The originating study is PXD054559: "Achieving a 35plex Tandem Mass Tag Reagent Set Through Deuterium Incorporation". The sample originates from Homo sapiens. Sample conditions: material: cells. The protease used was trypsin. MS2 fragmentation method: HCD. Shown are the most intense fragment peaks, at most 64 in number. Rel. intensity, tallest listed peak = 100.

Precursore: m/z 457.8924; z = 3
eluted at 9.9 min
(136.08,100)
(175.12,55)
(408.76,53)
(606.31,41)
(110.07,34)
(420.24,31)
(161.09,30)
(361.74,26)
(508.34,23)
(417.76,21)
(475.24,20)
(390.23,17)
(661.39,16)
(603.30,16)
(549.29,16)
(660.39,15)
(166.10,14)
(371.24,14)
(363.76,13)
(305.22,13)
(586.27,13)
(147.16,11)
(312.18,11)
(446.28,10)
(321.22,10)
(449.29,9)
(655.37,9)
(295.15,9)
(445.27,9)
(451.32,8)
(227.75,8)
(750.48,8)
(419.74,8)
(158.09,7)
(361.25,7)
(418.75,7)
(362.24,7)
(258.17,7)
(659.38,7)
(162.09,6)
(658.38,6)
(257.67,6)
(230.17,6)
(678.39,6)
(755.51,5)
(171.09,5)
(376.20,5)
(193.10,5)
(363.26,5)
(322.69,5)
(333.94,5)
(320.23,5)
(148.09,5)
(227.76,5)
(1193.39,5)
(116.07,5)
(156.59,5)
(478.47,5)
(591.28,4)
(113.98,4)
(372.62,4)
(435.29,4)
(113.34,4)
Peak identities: 110.07 is imm(H) | 136.08 is imm(Y) | 156.59 is y2^2 | 158.09 is y1-NH3 | 175.12 is y1 | 295.15 is y2-NH3 | 305.22 is cleaved tag | 312.18 is y2 | 420.24 is b1 | 475.24 is y3 | 549.29 is b2 | 586.27 is y4-NH3 | 603.30 is y4 | 606.31 is b3
Peptide call: [TMTpro]-DEGYQYHR
How sure: secure
Modifications: a TMTpro tag on the N-terminus; Chemical formula: C54[13C]7H87N15[15N]2O19; Precursor error: +1.0 ppm; Matched intensity: 43%; Bond coverage: 7 of 7; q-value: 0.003; Protein's organism: Homo sapiens; Observed mass: 1370.655 Da; Order taken from the database: none